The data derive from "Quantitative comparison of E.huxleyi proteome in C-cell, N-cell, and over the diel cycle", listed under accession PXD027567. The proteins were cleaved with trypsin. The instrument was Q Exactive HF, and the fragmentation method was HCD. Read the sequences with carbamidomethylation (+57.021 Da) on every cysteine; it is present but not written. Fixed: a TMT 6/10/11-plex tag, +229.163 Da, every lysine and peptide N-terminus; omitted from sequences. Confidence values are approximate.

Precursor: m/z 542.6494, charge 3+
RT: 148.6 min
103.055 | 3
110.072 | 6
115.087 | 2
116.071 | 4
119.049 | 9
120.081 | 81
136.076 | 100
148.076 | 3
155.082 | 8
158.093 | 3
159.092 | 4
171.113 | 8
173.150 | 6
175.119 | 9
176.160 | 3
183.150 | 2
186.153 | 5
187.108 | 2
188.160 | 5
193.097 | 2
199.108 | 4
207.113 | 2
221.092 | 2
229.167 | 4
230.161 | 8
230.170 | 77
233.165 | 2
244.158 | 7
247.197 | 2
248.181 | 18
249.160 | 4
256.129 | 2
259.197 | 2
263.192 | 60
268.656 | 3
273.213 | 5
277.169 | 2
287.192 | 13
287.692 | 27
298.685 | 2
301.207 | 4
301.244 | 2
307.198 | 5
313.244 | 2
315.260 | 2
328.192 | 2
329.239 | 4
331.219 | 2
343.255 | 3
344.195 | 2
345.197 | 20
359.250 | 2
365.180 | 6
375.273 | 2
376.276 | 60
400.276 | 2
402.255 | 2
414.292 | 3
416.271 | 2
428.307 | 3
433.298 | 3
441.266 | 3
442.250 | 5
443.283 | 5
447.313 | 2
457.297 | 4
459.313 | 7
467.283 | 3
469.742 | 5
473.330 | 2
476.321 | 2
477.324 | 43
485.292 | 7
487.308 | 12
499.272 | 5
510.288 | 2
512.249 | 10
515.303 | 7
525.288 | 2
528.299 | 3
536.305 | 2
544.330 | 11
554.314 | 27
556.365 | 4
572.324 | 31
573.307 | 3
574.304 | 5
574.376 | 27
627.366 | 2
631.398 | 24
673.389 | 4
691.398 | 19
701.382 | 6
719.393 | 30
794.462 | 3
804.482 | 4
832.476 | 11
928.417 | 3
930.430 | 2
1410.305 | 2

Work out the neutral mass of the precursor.
1624.926 Da, where the mass equals 3 times (m/z − 1.00728).

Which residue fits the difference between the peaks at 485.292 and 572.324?
Gap 87.032: serine (S), residue mass 87.032.

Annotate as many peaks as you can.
{"376.276": "y1 +K", "477.324": "y2 +T", "574.376": "y3 +P", "287.692": "y3(2+)", "631.398": "y4 +G", "794.462": "y5 +Y", "287.192": "b1 +G", "485.292": "b3 +PT", "572.324": "b4 +S", "719.393": "b5 +F", "832.476": "b6 +L", "359.250": "y1-NH3", "459.313": "y2-H2O", "230.161": "y2-H2O(2+)", "556.365": "y3-H2O", "307.198": "y4-H2O(2+)", "467.283": "b3-H2O", "554.314": "b4-H2O", "701.382": "b5-H2O", "259.197": "a1", "457.297": "a3", "544.330": "a4", "691.398": "a5", "804.482": "a6", "155.082": "internal GP", "171.113": "internal PT-CO", "193.097": "internal YG-CO", "199.108": "internal PT", "221.092": "internal YG", "256.129": "internal GPT", "120.081": "imm. F", "136.076": "imm. Y", "230.170": "intact tag"}

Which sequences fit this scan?
#1 GPTSFLYGPTK - secure, 99%

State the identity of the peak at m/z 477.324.
For m/z 477.324, the assignment is y2: the last 2 residues (TK), charge 1+.

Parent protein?
PDZ domain-containing protein (EMIHUDRAFT_436948, R1DZE0), residues 173 to 183.

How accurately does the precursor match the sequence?
The expected m/z is 542.6483, making the error +2.0 ppm.

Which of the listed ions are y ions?
y1, y2, y3, y4 and y5.